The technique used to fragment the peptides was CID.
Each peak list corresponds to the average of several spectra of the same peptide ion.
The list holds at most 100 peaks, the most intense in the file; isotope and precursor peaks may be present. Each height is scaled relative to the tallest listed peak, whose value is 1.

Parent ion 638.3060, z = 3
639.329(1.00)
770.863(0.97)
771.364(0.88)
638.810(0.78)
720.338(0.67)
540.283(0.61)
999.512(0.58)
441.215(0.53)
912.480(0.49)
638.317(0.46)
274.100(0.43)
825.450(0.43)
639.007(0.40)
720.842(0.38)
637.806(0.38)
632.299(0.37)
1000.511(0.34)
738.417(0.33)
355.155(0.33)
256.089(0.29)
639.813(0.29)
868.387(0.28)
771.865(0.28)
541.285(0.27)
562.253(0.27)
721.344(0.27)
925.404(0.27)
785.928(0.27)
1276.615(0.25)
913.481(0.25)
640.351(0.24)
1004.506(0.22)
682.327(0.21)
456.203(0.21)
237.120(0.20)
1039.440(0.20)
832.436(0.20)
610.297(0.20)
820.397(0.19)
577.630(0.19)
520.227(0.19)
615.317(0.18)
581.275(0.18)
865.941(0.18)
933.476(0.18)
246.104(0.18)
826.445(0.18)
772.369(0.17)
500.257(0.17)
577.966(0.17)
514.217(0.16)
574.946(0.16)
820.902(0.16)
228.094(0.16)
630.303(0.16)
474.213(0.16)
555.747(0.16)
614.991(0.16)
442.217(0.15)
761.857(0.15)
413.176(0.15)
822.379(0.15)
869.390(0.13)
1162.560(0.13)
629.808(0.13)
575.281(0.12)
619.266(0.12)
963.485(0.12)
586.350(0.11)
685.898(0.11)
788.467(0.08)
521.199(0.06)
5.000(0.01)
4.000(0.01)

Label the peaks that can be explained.
246.10: a3, 256.09: b3-H2O, 274.10: b3, 355.16: b4-H2O, 441.22: y3, 442.22: y3 isotope, 456.20: b5-H2O, 474.21: b5, 500.26: y9 2+, 540.28: y4, 541.29: y4 isotope, 610.30: y11 2+, 619.27: b6-H2O, 629.81: y12-H2O 2+, 630.30: y12-NH3 2+, 632.30: precursor-H2O 3+, 720.34: y13 2+, 720.84: y13 2+ isotope, 721.34: y13 2+ 2nd isotope, 738.42: y6, 761.86: y14-H2O 2+, 770.86: y14 2+, 771.36: y14 2+ isotope, 771.87: y14 2+ 2nd isotope, 772.37: y14 2+ 3rd isotope, 820.40: y15 2+, 820.90: y15 2+ isotope, 825.45: y7, 826.45: y7 isotope, 912.48: y8, 913.48: y8 isotope, 999.51: y9, 1000.51: y9 isotope, 1162.56: y10, 1276.62: y12

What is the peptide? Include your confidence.
DGTVTYGGYSSSVVVHER - 99%

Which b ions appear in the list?
b3 and b5.

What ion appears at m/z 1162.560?
m/z 1162.560 is due to y10, that is, the last 10 residues (YSSSVVVHER), charge 1+.

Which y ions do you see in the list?
y3, y4, y6, y7, y8, y9, y10, y11, y12, y13, y14 and y15.